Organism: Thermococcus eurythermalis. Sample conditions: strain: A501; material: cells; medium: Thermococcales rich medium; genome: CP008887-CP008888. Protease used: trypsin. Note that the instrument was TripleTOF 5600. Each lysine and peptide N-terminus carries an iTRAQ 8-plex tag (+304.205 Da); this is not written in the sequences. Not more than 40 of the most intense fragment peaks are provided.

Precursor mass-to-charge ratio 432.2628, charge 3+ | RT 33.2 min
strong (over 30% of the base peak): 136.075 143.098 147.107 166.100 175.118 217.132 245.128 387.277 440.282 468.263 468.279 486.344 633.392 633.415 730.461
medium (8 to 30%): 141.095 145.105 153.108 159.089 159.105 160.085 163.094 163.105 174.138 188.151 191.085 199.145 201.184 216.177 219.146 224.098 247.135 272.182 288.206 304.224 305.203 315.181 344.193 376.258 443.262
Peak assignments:
  175.118 y1
  288.206 y2
  387.277 y3
  486.344 y4
  633.415 y5
  730.461 y6
  468.279 b1
  440.282 a1
  136.075 Imm-Y
Possible sequences:
#1 YPPFVVLR - 99%
Chemical formula: C57[13C]7H99N14[15N]O13
Calculated monoisotopic mass: 1293.7752 Da
Share of listed intensity explained: 40%
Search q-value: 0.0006
Source protein: Fe/B12 periplasmic-binding domain-containing protein (TEU_09005, A0A097QVF4)
Measured neutral mass: 1293.767 Da
Stretches of unproven order: none